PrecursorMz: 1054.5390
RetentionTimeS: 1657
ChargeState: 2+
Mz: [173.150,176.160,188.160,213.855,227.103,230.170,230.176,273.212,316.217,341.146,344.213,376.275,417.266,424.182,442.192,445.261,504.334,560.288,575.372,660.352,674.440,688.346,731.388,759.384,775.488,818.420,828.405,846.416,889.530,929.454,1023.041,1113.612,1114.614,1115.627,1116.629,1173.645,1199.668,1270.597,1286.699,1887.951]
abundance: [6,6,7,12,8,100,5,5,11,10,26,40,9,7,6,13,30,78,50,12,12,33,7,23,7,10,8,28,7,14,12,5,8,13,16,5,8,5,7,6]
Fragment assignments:
ion	m/z
y1	376.275
y2	504.334
y3	575.372
y4	674.440
y5	775.488
y6	889.530
y8	1115.627
b1	344.213
b2	445.261
b3	560.288
b4	688.346
b5	759.384
b6	846.416
b6-H2O	828.405
b7-CH4SO	929.454
a1	316.217
a2	417.266
a4	660.352
a5	731.388
a6	818.420
internal PE	227.103
internal PEN	341.146
internal PENT	442.192
intact tag	230.170
y8 iso1	1116.629
Best match: (tmt)-NTDQASM(ox)PENTVAQK(tmt)
P(correct): 99%
Modifications: a TMT 6/10/11-plex tag on the N-terminus, oxidation on M7 and a TMT 6/10/11-plex tag on K15
Molecular formula: C81[13C]8H148N22[15N]2O32S
Theoretical neutral mass: 2107.0621 Da
Matched intensity: 85%
Backbone bonds with an ion: 13 of 14
Source protein: Myosin-10 (Myh10, Q61879)
Location: 366-380

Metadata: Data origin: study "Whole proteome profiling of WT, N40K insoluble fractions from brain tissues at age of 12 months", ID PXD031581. The sample was taken from Mus musculus. The digest was prepared with trypsin. Instrument and fragmentation method: Q Exactive HF, HCD.